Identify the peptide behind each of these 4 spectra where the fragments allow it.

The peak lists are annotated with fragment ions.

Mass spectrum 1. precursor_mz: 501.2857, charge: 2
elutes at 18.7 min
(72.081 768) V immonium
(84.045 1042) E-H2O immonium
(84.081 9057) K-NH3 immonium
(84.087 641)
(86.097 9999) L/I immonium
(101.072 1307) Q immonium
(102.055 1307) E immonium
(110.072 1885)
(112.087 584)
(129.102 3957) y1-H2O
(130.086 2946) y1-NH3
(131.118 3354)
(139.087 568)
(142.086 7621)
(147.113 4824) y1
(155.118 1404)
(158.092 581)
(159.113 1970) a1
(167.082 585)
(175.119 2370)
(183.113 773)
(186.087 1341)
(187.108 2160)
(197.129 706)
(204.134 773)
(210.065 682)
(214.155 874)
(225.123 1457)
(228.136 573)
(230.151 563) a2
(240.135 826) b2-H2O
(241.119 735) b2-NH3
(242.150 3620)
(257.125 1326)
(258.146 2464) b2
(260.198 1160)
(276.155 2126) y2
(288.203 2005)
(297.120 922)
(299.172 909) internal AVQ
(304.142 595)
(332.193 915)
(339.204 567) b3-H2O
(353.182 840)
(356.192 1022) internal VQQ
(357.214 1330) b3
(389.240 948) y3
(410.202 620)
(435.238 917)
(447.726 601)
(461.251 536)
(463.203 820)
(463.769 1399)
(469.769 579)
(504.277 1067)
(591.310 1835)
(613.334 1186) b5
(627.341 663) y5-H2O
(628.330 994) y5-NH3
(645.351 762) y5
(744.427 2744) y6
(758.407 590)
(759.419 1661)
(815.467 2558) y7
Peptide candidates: {"K(cm)AVQQLEK": 0.75}
Precursor neutral mass: 1000.557 Da

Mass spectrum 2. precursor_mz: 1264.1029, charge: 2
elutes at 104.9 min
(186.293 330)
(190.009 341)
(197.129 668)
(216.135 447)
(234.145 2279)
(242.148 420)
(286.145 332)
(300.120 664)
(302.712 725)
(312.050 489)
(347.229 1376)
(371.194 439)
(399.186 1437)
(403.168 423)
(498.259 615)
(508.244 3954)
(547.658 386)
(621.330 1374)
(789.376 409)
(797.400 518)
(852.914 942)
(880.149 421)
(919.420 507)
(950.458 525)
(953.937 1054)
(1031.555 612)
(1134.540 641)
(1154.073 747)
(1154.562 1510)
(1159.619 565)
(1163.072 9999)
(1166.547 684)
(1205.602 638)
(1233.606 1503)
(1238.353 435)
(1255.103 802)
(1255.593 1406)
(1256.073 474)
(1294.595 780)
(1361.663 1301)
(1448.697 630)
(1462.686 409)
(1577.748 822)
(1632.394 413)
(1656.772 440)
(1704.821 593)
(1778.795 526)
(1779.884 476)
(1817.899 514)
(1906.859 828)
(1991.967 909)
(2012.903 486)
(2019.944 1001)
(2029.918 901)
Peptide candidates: no peptide assigned
Precursor neutral mass: 2526.191 Da

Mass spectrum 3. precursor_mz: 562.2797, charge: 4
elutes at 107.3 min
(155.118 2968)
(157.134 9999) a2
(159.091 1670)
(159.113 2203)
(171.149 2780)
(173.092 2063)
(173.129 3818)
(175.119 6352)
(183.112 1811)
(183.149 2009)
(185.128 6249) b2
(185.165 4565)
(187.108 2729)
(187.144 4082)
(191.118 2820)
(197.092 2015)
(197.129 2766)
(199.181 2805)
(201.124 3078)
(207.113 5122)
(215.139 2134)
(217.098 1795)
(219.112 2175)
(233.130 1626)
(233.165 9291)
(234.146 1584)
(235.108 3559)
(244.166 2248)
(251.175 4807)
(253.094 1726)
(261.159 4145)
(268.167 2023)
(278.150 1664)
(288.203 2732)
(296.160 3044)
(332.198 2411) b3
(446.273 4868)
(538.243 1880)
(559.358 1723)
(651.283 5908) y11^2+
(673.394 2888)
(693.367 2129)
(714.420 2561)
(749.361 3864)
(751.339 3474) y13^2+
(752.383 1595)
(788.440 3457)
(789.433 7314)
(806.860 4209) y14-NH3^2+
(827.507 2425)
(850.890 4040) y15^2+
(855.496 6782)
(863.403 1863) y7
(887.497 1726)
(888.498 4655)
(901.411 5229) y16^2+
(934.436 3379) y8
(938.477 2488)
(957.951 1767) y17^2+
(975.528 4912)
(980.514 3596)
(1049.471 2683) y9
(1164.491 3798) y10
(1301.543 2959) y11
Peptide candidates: {"LAFLTAQSLHDDAN(deam)GC(cam)LRDK": 0.50, "LAFLTAQSLHDDANGC(cam)LR(cit)DK": 0.25}
Localization is not certain.
Precursor neutral mass: 2245.090 Da

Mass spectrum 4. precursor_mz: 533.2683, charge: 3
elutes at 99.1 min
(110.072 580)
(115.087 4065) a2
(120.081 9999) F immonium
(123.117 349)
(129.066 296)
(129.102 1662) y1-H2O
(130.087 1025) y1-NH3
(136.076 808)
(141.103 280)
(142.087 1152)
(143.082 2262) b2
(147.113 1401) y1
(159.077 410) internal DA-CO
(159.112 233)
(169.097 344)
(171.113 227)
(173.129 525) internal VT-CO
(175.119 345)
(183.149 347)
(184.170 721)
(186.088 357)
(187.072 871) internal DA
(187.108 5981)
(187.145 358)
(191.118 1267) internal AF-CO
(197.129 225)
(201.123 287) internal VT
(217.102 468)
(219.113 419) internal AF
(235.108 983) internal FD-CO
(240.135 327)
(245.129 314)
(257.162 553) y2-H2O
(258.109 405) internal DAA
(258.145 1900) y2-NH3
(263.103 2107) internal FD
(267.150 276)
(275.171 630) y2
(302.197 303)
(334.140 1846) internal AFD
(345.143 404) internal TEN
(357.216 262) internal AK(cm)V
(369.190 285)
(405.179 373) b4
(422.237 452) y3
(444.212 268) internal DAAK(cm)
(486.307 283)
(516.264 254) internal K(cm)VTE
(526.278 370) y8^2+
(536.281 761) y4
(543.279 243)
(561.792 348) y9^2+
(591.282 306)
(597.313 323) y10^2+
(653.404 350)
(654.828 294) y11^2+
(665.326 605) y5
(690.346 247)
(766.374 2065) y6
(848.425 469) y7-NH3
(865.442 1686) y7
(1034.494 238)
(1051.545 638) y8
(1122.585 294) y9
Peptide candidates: {"AAFDAAK(cm)VTENFQK": 0.75}
Precursor neutral mass: 1596.783 Da

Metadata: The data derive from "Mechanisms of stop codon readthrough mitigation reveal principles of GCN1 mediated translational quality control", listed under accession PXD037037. Species listed for the study: Caenorhabditis elegans and Homo sapiens. The protease here was trypsin. Data were collected with HCD fragmentation on Q Exactive HF.